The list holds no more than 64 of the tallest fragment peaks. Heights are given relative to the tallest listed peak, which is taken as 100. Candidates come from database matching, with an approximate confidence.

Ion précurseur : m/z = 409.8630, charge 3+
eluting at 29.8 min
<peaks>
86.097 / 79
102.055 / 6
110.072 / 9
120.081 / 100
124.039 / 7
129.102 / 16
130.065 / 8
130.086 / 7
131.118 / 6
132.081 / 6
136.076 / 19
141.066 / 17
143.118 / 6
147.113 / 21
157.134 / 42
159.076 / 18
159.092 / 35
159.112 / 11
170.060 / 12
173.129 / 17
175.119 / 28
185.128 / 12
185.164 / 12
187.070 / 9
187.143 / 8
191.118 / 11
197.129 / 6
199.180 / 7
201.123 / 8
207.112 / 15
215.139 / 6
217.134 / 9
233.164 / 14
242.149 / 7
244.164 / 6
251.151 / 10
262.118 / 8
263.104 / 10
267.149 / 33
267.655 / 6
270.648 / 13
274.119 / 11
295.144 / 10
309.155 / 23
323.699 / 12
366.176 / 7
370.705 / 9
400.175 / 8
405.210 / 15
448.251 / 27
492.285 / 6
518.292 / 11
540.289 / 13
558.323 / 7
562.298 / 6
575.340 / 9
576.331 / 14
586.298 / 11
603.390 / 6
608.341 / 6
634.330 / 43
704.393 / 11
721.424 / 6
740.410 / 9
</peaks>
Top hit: GEDWTVHLDR 35%; alternatively something else 65%
Measured neutral mass: 1226.567 Da
Annotated peaks: 86.097 [immonium L/I]; 102.055 [immonium E]; 110.072 [immonium H]; 159.076 [a2]; 159.092 [immonium W]; 175.119 [y1]; 187.070 [b2]; 270.648 [y4(2+)]; 366.176 [int. HLD]; 370.705 [y6(2+)]; 540.289 [y4]; 740.410 [y6]

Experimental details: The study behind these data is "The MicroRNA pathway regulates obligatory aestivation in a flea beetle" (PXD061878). Sample organism: Psylliodes chrysocephalus. Sample details: material: whole body, adult females (pool of 4). Peptides were generated by digestion with trypsin. How were the spectra acquired? On Q Exactive, using HCD.